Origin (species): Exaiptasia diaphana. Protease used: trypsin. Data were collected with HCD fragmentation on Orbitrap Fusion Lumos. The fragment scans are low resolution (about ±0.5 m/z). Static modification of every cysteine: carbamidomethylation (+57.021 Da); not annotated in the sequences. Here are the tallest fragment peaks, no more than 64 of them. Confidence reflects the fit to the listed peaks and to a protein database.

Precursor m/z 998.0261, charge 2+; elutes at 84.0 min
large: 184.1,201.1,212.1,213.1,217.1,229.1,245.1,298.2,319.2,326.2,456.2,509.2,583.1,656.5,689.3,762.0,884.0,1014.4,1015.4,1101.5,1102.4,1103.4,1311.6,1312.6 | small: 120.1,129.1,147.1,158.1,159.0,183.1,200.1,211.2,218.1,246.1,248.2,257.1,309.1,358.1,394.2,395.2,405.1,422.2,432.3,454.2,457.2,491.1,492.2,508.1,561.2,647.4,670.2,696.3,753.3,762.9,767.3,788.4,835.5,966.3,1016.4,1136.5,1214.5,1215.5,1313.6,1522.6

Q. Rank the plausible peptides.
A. DIPFPNPLSPEVQEIATK 99%

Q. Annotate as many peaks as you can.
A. 147.1 y1 | 248.2 y2 | 319.2 y3 | 432.3 y4 | 561.2 y5 | 689.3 y6 | 788.4 y7 | 1014.4 y9 | 1101.5 y10 | 1214.5 y11 | 1311.6 y12 | 656.5 y12++ | 1522.6 y14 | 762.0 y14++ | 835.5 y15++ | 884.0 y16++ | 229.1 b2 | 326.2 b3 | 309.1 b3-NH3 | 201.1 a2 | 298.2 a3 | 753.3 a7 | 120.1 imm(F) | 1015.4 y9 13C | 1102.4 y10 13C | 1215.5 y11 13C | 1312.6 y12 13C

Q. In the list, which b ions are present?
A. b2 and b3.

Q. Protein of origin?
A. 15-oxoprostaglandin 13-reductase (A0A913WW89), residues 277 to 294; number of other genes with the same peptide: 1.

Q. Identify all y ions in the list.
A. y1, y2, y3, y4, y5, y6, y7, y9, y10, y11, y12, y14, y15 and y16.